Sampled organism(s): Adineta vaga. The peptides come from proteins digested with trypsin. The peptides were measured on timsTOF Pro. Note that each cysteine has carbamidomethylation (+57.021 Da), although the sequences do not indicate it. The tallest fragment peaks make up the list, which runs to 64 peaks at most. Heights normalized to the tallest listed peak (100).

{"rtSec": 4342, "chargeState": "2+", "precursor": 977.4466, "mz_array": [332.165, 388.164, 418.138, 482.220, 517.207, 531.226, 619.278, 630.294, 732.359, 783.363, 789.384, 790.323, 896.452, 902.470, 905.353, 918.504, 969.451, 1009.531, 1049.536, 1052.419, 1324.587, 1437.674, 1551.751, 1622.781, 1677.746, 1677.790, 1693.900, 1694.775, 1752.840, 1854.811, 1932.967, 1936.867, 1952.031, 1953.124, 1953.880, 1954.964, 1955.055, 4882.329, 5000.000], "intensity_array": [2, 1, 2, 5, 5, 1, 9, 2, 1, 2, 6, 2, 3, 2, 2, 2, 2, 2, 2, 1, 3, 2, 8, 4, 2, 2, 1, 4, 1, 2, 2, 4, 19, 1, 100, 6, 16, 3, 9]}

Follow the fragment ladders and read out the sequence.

Precursor: m/z 977.4466; charge: 2+; neutral mass: 1952.879 Da.

The y series goes from the C-terminus, and its starting value is water plus a proton (19.018):
y? 482.220: +463.202 = residues left unassigned
y? 619.278: +137.058 = H
y? 732.359: +113.081 = L/I
y? 789.384: +57.025 = G
y? 902.470: +113.086 = L/I
y? 1049.536: +147.066 = F
y? 1324.587: +275.051 = a gap, perhaps C(+57.02) + D
y? 1437.674: +113.087 = L/I
y? 1694.775: +257.101 = a gap, perhaps A + W, or C(+57.02) + P, or E + Q
y? 1854.811: +160.036 = C(+57.02)
Whole peptide (MH+) minus the last y ion: 99.07 = V

b-ion series, N-terminus onward, starting at 1.007 (a proton):
b? 388.164: +387.157 = residues left unassigned
b? 517.207: +129.043 = E
b? 630.294: +113.087 = L/I
b? 790.323: +160.029 = C(+57.02)
b? 905.353: +115.030 = D
b? 1052.419: +147.066 = F

Between the cleavages of b 388.164 and y 1694.775, by the precursor mass: 128.05 = Q

Result: VCQELCDFLGLH<463.202>, incomplete where a mass is shown. L stands for leucine or isoleucine, which have the same mass.

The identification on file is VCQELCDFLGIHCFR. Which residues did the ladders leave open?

The gap of 463.202 is C[Carbamidomethyl]FR, calculated 463.200.
The peptide's calculated mass is 1952.870 Da.

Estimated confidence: 99%
Fragment assignments:
* 388.164 = b(3)
* 418.138 = internal-CQE
* 482.220 = y(3)
* 517.207 = b(4)
* 531.226 = internal-CQEL
* 619.278 = y(4)
* 630.294 = b(5)
* 732.359 = y(5)
* 789.384 = y(6)
* 790.323 = b(6)
* 902.470 = y(7)
* 905.353 = b(7)
* 1049.536 = y(8)
* 1052.419 = b(8)
* 1324.587 = y(10)
* 1437.674 = y(11)
* 1677.746 = y(13)-NH3
* 1694.775 = y(13)
* 1854.811 = y(14)
* 1953.880 = prec